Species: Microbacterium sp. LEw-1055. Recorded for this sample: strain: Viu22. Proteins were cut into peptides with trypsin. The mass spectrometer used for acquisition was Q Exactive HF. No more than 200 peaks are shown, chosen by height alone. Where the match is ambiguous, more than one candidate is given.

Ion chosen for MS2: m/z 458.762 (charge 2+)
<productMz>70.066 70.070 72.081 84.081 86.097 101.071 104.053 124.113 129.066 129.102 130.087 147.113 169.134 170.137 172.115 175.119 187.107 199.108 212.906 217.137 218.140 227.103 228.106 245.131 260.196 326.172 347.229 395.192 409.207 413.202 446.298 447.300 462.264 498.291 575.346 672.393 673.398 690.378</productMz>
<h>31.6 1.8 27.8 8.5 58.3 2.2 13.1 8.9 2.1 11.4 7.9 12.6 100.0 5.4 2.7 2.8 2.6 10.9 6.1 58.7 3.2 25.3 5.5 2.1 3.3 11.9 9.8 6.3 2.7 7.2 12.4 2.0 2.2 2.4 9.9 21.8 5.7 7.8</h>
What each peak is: a2 (217.137) | imm. L/I (86.097) | imm. P (70.066) | imm. V (72.081) | internal-PE (227.103) | y6 (672.393) | imm. M (104.053) | y1 (147.113) | y4 (446.298) | internal-PEV (326.172) | y1-18 (129.102) | internal-PE-28 (199.108) | y5 (575.346) | y3 (347.229) | imm. K-17 (84.081) | y1-17 (130.087) | internal-PEVS (413.202) | y6 M+1 (673.398) | internal-PE M+1 (228.106) | y2 (260.196) | a2 M+1 (218.140) | internal-VS (187.107) | b2 (245.131) | y4 M+1 (447.300)
Peptide: IMPEVSLK
ID confidence: secure
Lower-ranked matches: nothing close
Modified residues: none
Formula: C41H73N9O12S
Order not fixed by the main ion series: I1-M2